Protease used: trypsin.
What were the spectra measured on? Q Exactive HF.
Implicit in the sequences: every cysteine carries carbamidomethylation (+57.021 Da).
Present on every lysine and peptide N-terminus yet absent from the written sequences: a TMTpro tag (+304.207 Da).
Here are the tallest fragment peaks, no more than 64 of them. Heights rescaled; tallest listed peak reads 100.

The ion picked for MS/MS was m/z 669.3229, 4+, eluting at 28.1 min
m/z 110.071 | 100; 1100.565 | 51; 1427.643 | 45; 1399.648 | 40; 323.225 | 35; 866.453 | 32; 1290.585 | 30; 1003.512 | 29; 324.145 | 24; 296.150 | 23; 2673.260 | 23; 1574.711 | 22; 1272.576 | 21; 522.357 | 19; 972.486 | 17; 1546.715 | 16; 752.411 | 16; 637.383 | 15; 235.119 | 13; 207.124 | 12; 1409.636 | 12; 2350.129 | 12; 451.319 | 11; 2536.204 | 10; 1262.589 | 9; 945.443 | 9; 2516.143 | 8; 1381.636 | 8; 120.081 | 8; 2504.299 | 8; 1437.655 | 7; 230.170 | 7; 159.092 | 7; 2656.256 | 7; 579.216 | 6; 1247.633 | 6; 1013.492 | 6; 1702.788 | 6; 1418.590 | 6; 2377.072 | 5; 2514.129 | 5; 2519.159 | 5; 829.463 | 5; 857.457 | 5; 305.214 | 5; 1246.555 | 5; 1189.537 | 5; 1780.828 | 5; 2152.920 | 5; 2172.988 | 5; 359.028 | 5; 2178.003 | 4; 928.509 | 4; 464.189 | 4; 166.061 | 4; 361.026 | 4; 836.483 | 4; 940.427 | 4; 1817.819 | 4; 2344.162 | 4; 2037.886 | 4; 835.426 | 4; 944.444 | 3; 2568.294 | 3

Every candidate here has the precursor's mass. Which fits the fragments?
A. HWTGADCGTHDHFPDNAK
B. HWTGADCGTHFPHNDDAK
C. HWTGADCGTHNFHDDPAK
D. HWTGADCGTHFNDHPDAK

HWTGADCGTHFPHNDDAK, labeled B. b and y ions matched to peaks: 11 for A, 18 for B, 11 for C and 15 for D.

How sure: 99%
Matched peaks: 110.071 (imm H), 120.081 (imm F), 159.092 (imm W), 207.124 (int(PH-CO)), 235.119 (int(PH)), 305.214 (cleaved tag), 451.319 (y1), 464.189 (int(PHND)), 522.357 (y2), 579.216 (int(PHNDD)), 637.383 (y3), 752.411 (y4), 829.463 (a5), 857.457 (b5), 866.453 (y5), 972.486 (b6), 1003.512 (y6), 1100.565 (y7), 1189.537 (b8), 1247.633 (y8), 1262.589 (a9), 1272.576 (b9-H2O), 1290.585 (b9), 1399.648 (a10), 1409.636 (b10-H2O), 1427.643 (b10), 1546.715 (a11), 1574.711 (b11), 1702.788 (y12), 1817.819 (y13), 2037.886 (b15), 2152.920 (b16)